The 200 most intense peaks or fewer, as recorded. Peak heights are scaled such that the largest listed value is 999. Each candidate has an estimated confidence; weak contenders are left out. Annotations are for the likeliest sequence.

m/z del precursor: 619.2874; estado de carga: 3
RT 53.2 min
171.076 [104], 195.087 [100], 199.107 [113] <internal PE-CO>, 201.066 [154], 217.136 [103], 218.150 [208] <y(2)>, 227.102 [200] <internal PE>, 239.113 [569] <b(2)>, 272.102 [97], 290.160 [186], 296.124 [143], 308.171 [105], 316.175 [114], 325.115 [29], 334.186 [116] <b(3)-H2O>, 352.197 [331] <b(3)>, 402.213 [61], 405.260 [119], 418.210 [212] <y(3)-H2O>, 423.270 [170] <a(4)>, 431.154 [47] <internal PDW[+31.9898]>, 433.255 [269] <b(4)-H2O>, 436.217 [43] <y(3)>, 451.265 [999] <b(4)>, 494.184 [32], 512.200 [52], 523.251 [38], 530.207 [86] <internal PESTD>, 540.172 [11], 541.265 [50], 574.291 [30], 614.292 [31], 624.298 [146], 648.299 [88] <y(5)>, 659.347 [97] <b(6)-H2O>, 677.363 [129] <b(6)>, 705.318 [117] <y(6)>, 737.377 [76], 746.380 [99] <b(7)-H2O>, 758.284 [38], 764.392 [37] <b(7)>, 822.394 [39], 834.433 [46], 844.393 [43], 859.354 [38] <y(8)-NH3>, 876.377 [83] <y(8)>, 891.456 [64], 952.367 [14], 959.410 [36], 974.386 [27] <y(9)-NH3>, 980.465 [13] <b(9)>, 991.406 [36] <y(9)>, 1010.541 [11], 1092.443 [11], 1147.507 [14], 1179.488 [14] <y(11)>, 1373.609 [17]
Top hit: HTIVPESTDGNGPDW[+31.9898]AK - very likely, 90%
PTMs: dioxidation on W15; Molecular formula: C79H118N22O30; Monoisotopic mass: 1854.8384 Da; Measured neutral mass: 1854.840 Da; Residues the ladder does not order: H1-T2, P5-E6, G10-N11, P13-D14, A16-K17

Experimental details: Source species: Salmo salar. The sample: material: blood plasma. Protease: trypsin. MS instrument: Q Exactive.